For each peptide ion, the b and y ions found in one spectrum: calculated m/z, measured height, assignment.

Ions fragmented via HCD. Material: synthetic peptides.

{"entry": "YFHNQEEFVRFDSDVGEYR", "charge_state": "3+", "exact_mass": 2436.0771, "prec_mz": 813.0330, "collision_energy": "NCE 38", "peak_list": [[623.315,100,"y5"],[338.182,88,"y2"],[995.451,82,"y16++"],[825.374,40,"y7"],[175.119,38,"y1"],[448.198,31,"b3"],[938.429,29,"y15++"],[1063.980,21,"y17++"],[745.357,20,"y12++"],[874.400,19,"y14++"],[1087.469,19,"y9"],[809.878,17,"y13++"],[524.246,11,"y4"],[940.401,11,"y8"],[562.241,6,"b4"],[622.289,5,"y10++"],[738.342,5,"y6"],[311.139,2,"b2"],[671.823,2,"y11++"],[1137.514,2,"y18++"],[690.299,1,"b5"]]}

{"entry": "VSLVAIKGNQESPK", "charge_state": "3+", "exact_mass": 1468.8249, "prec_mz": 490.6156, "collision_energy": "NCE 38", "peak_list": [[244.166,100,"y2"],[759.363,76,"y7"],[444.233,65,"y8++"],[300.192,57,"b3"],[887.458,57,"y8"],[187.108,47,"b2"],[331.198,41,"y3"],[536.293,27,"y10++"],[1071.579,22,"y10"],[147.113,21,"y1"],[585.828,20,"y11++"],[500.775,17,"y9++"],[1000.542,17,"y9"],[702.342,8,"y6"],[460.240,7,"y4"],[588.299,6,"y5"],[685.886,6,"y13++"],[642.370,5,"y12++"],[1170.648,4,"y11"]]}

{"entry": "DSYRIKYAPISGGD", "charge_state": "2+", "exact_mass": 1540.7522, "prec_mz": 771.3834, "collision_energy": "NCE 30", "peak_list": [[997.510,100,"b8"],[545.257,90,"y6"],[604.327,50,"b10++"],[335.120,41,"y4"],[713.870,41,"y13++"],[763.410,37,"b6"],[926.473,31,"b7"],[616.294,30,"y7"],[647.843,25,"b11++"],[1207.647,24,"b10"],[547.785,21,"b9++"],[191.066,20,"y2"],[676.354,15,"b12++"],[704.865,15,"b13++"],[248.088,12,"y3"],[134.045,10,"y1"],[635.315,9,"b5"],[779.357,9,"y8"],[522.231,8,"b4"],[907.452,7,"y9"],[203.066,6,"b2"],[448.204,5,"y5"]]}